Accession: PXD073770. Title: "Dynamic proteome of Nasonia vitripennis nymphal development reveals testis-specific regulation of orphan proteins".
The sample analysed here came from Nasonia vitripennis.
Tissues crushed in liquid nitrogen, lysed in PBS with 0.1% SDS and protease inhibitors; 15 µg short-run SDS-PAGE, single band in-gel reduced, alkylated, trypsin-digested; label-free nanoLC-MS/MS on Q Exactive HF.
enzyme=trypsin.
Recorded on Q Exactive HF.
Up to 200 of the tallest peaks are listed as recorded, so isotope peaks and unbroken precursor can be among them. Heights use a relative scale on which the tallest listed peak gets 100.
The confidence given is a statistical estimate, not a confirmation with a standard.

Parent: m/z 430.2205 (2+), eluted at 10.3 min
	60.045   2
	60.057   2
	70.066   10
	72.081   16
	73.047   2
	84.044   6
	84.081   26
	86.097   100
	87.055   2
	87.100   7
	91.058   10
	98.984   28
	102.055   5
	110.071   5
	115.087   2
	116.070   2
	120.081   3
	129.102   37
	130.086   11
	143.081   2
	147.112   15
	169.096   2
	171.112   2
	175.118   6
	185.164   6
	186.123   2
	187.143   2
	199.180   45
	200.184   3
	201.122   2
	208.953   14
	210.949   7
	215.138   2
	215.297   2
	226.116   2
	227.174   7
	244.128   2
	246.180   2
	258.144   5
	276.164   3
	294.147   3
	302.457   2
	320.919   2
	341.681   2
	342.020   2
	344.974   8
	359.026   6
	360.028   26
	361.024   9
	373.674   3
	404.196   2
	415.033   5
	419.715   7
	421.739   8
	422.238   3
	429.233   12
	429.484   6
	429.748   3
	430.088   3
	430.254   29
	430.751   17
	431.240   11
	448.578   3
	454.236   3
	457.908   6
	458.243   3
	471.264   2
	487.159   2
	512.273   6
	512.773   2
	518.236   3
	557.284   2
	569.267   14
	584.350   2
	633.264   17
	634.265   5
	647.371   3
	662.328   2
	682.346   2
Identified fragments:
147.112  y1
294.147  y2
518.236  y4
633.264  y5
373.674  y6 2+
227.174  b2
129.102  y1-H2O
130.086  y1-NH3
454.236  y4-CH4SO
569.267  y5-CH4SO
682.346  y6-CH4SO
341.681  y6-CH4SO 2+
199.180  a2
487.159  int(DSHM(ox))
60.045  imm S
84.081  imm K-NH3
86.097  imm L/I
110.071  imm H
87.100  imm L/I 13C
200.184  a2 13C
634.265  y5 13C
Proposed peptides:
1) LLDSHM(ox)K: 99%
Modified residues: oxidation on M6
Monoisotopic mass: 858.4269 Da
Error: -0.6 ppm
Share of listed intensity explained: 48%
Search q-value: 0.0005
Source protein: Uncharacterized protein (A0A7M7IP25)
Location: 232-238
Organism: Nasonia vitripennis
Precursor neutral mass: 858.426 Da